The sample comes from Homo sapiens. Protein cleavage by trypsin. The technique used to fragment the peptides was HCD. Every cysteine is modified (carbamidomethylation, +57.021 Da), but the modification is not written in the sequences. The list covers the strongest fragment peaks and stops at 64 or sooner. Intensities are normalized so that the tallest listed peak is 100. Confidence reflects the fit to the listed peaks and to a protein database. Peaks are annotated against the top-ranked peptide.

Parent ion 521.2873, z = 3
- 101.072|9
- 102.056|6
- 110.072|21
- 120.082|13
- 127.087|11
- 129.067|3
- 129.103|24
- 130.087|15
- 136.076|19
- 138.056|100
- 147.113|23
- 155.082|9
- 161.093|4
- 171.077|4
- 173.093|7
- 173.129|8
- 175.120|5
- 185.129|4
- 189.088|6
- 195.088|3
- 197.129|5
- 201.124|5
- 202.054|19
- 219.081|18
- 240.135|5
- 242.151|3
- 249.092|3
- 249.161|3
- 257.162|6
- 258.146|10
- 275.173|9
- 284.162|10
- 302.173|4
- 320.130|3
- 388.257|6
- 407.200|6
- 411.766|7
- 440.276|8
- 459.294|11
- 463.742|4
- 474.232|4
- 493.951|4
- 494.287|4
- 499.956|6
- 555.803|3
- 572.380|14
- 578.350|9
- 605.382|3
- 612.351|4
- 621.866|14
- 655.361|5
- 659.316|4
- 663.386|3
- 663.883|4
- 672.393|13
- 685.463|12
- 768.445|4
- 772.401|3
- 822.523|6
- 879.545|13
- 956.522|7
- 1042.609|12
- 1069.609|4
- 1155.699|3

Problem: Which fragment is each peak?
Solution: [(129.10, "y1-H2O"), (147.11, "y1"), (110.07, "imm H"), (136.08, "imm Y"), (219.08, "b2"), (130.09, "y1-NH3"), (572.38, "y5"), (621.87, "y11^2"), (672.39, "y12^2"), (879.55, "y8"), (685.46, "y6"), (1042.61, "y9"), (459.29, "y4"), (258.15, "y2-NH3"), (284.16, "int TSL-H2O"), (101.07, "imm Q"), (578.35, "y10^2"), (275.17, "y2"), (155.08, "b2-CH4SO"), (173.13, "int SL-CO"), (440.28, "y8^2"), (411.77, "y7^2"), (257.16, "y2-H2O"), (189.09, "int TS"), (822.52, "y7"), (388.26, "y3"), (499.96, "parent-CH4SO^3"), (201.12, "int SL"), (663.88, "y12-NH3^2"), (185.13, "int LA"), (171.08, "int TS-H2O"), (161.09, "int TS-CO"), (302.17, "int TSL"), (1155.70, "y10"), (195.09, "int GH"), (242.15, "int LQ"), (249.09, "int M[+15.9949]T"), (663.39, "y12-H2O^2"), (320.13, "b3")]

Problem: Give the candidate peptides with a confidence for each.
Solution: AM[+15.9949]TSLYGHLLALQK
Conf.: confident, 99%

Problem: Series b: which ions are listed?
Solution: b2 and b3.

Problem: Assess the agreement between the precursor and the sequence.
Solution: Calculated m/z: 521.2851; error: +4.3 ppm.

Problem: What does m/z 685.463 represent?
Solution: The m/z 685.463 peak is y6, meaning the last 6 residues (LLALQK), charge 1+.